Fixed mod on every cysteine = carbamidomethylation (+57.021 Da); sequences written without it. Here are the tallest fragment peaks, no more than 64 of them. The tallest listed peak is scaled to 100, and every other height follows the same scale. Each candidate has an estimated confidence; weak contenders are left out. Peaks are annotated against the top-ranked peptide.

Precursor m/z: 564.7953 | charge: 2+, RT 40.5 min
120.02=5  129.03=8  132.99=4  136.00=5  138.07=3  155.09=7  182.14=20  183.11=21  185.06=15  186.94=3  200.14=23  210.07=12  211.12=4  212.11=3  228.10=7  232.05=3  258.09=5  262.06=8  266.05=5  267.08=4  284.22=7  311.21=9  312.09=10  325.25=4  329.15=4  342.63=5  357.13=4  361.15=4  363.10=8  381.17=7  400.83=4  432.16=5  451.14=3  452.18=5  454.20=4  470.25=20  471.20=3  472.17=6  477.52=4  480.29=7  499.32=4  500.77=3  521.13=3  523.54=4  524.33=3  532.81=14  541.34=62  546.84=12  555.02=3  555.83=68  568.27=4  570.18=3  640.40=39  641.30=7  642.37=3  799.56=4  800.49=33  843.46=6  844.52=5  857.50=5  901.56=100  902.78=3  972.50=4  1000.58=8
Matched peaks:
- y1, 185.06
- y2, 284.22
- y3, 470.25
- y4, 541.34
- y5, 640.40
- y6, 800.49
- y6++, 400.83
- y7, 901.56
- y8, 1000.58
- y8++, 500.77
- b2, 228.10
- b3, 329.15
- b2-H2O, 210.07
- b3-H2O, 311.21
- b3-NH3, 312.09
- b4-NH3, 472.17
- a2, 200.14
- parent-H2O++, 555.83
ID: QVTCVAWVR(+10.01) (firm)
Chemical formula: C43[13C]6H79N11[15N]4O13S | Matched intensity: 62% | Backbone bonds with an ion: 8 of 8 | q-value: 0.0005 | Measured neutral mass: 1127.576 Da

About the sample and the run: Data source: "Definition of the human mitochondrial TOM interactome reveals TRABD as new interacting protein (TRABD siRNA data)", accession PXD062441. Sampled organism(s): Homo sapiens. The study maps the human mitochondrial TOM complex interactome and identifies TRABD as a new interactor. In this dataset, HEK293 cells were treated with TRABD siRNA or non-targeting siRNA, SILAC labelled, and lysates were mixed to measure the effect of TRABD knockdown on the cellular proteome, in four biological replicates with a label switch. SILAC-labelled HEK293 Flp-In T-REx cells, siRNA knockdown for 72 h, equal lysate amounts mixed, urea lysis, reduction/alkylation, tryptic in-solution digestion; Vanquish Neo UHPLC coupled to Orbitrap Ascend Tribrid. Sample details: strain: HEK293 Flp-In T-REx; material: whole cell lysate; medium: SILAC DMEM high glucose with 10% dialyzed FBS; time: 72 h after siRNA transfection; silac mix: TRABD siRNA versus non-targeting siRNA. Protease for the digest: trypsin. The mass spectrometer used was Orbitrap Ascend, with HCD as the fragmentation method. Fragment masses are of low resolution, good to about 0.5 m/z.